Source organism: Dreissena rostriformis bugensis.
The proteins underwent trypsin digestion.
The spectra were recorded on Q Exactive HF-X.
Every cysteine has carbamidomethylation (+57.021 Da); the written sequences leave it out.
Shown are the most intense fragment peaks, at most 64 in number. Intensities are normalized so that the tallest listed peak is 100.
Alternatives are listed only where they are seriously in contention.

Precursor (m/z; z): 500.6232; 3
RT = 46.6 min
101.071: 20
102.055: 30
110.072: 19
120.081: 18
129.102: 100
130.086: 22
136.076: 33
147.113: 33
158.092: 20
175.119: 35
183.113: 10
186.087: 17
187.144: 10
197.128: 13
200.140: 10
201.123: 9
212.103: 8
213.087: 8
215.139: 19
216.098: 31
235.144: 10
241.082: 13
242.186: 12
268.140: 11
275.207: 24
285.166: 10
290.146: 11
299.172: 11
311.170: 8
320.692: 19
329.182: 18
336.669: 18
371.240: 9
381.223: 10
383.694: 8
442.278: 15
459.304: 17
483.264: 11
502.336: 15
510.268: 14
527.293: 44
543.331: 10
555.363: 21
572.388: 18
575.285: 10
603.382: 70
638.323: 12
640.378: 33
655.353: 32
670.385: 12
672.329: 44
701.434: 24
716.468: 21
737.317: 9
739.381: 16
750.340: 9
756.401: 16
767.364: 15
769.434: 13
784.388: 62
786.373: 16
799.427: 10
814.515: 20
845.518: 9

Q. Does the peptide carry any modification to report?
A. None to report.

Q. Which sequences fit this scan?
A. QRIEQEITNIKK 99%

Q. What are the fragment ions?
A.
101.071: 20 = a1
102.055: 30 = Imm-E
110.072: 19 = ?
120.081: 18 = ?
129.102: 100 = y1-H2O
130.086: 22 = y1-NH3
136.076: 33 = ?
147.113: 33 = y1
158.092: 20 = ?
175.119: 35 = ?
183.113: 10 = ?
186.087: 17 = ?
187.144: 10 = ?
197.128: 13 = ?
200.140: 10 = ?
201.123: 9 = ?
212.103: 8 = ?
213.087: 8 = ?
215.139: 19 = ?
216.098: 31 = ?
235.144: 10 = ?
241.082: 13 = ?
242.186: 12 = ?
268.140: 11 = b2-NH3
275.207: 24 = y2
285.166: 10 = b2
290.146: 11 = ?
299.172: 11 = ?
311.170: 8 = int(ITN-H2O)
320.692: 19 = ?
329.182: 18 = int(ITN)
336.669: 18 = ?
371.240: 9 = ?
381.223: 10 = b3-NH3
383.694: 8 = b6-H2O²⁺
442.278: 15 = ?
459.304: 17 = ?
483.264: 11 = ?
502.336: 15 = y4
510.268: 14 = b4-NH3
527.293: 44 = b4
543.331: 10 = ?
555.363: 21 = ?
572.388: 18 = ?
575.285: 10 = ?
603.382: 70 = y5
638.323: 12 = b5-NH3
640.378: 33 = ?
655.353: 32 = b5
670.385: 12 = ?
672.329: 44 = ?
701.434: 24 = ?
716.468: 21 = y6
737.317: 9 = ?
739.381: 16 = ?
750.340: 9 = ?
756.401: 16 = a6
767.364: 15 = b6-NH3
769.434: 13 = ?
784.388: 62 = b6
786.373: 16 = ?
799.427: 10 = ?
814.515: 20 = ?
845.518: 9 = y7

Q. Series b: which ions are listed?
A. b2, b4, b5 and b6.

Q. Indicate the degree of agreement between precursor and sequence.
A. Theoretical m/z = 500.6229, thus error = +0.7 ppm.